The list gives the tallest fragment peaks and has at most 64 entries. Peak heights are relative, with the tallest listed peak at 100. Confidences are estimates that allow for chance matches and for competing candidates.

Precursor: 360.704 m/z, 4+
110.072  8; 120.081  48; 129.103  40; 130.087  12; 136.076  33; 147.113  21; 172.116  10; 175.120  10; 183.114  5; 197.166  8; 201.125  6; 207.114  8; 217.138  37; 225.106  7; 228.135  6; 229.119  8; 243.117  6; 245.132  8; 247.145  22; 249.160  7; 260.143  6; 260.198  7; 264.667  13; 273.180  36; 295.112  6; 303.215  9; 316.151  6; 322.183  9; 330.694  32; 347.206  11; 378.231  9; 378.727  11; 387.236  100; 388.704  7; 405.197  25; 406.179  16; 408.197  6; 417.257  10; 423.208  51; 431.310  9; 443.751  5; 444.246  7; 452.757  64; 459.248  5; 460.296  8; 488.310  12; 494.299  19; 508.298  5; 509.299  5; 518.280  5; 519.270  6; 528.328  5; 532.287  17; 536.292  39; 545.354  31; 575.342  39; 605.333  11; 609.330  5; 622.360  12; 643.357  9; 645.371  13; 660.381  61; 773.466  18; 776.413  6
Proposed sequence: KMYLMLDNKRK, probability 99%
Modified residues: none
Chemical formula: C63H110N18O16S2
Theoretical neutral mass: 1438.7789 Da
Bonds covered: 9 of 10
Protein: Signal transducer and activator of transcription 1-alpha/beta (STAT1, P42224)
Protein positions: 201-211
Species: Homo sapiens
Order taken from the database: K1-M2
Fragment ions: 129.103 (y1-H2O), 130.087 (y1-NH3), 136.076 (immonium Y), 147.113 (y1), 201.125 (internal-LD-CO), 217.138 (internal-LM-CO), 229.119 (internal-LD), 243.117 (b2-NH3), 245.132 (internal-LM), 260.143 (b2), 264.667 (y4-NH3++), 273.180 (y4++), 295.112 (internal-MY), 303.215 (y2), 322.183 (y5-NH3++), 330.694 (y5++), 378.231 (y6-H2O++), 378.727 (y6-NH3++), 387.236 (y6++), 405.197 (b3-H2O), 406.179 (b3-NH3), 408.197 (internal-MYL), 423.208 (b3), 431.310 (y3), 443.751 (y7-H2O++), 444.246 (y7-NH3++), 452.757 (y7++), 508.298 (a4), 509.299 (y8++), 518.280 (b4-H2O), 519.270 (b4-NH3), 528.328 (y4-NH3), 536.292 (b4), 545.354 (y4), 643.357 (y5-NH3), 660.381 (y5), 773.466 (y6)

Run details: The sample under study is from Homo sapiens. Proteolysis was carried out with trypsin. Peptides were fragmented with HCD.